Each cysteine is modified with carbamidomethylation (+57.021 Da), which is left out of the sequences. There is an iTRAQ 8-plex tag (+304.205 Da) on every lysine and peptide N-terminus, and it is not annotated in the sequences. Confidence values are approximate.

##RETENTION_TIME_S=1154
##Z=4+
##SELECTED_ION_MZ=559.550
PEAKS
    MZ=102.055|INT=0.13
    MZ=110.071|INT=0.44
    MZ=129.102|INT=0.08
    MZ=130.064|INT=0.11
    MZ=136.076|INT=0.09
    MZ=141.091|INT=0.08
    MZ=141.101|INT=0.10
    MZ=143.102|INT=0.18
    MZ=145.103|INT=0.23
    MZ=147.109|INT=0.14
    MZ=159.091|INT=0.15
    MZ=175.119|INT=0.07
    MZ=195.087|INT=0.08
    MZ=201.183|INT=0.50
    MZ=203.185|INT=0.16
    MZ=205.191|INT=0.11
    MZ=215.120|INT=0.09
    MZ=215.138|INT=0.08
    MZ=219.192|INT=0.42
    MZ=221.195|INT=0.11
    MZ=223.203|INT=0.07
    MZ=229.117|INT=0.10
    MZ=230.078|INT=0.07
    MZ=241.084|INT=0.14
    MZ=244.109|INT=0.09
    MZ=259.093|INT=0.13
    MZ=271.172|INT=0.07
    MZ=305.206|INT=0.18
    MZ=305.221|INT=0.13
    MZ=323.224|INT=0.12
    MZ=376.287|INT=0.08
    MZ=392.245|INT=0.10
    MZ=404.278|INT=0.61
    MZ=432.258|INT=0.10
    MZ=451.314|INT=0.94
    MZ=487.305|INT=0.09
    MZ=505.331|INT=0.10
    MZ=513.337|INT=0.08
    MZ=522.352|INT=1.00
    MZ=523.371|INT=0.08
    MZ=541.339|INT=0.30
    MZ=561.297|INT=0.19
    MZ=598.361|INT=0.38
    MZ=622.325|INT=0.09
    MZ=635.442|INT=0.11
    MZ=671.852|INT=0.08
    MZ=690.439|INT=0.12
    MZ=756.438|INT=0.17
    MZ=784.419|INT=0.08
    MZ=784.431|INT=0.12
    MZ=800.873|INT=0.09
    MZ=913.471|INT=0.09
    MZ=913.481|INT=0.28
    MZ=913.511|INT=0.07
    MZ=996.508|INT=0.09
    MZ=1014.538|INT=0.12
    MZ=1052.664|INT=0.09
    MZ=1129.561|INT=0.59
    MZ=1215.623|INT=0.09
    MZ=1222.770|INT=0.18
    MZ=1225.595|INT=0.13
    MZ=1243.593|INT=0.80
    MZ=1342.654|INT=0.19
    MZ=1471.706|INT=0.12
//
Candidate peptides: {"VHGWETDNVEEIAK": "99%"}
Modifications: only the fixed ones
Formula: C85[13C]14H155N25[15N]2O31
Monoisotopic mass: 2234.1793 Da
Explained intensity: 61%
Bonds covered: 13 of 13
Protein match: Adenosine kinase (Ahy_A02g005504, A0A445E7D6)
Protein positions: 232-245
Order taken from the database: none
Peak labels: y2 (522.352), y1 (451.314), b8 (1243.593), b1 (404.278), b7 (1129.561), imm H (110.071), b3 (598.361), b2 (541.339), b5 (913.481), b9 (1342.654), a4 (756.438), imm W (159.091), imm E (102.055), b8-H2O (1225.595), int. EE (259.093), b6 (1014.538), b10 (1471.706), b4 (784.431), y3 (635.442), int. VE (229.117), y2-NH3 (505.331), b11^2 (800.873), b6-H2O (996.508), int. HG (195.087), a1 (376.287), a2 (513.337), int. DN (230.078), b2^2 (271.172)

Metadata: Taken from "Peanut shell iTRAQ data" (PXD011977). Taxonomy: Arachis hypogaea. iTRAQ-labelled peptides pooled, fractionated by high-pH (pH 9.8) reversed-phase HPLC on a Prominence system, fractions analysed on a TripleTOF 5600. Experimental condition: run type: fraction series; material: shell; extract: high-pH reversed-phase peptide fraction; itraq channels: mixed treatment conditions. Digestion protease: trypsin. Run on TripleTOF 5600.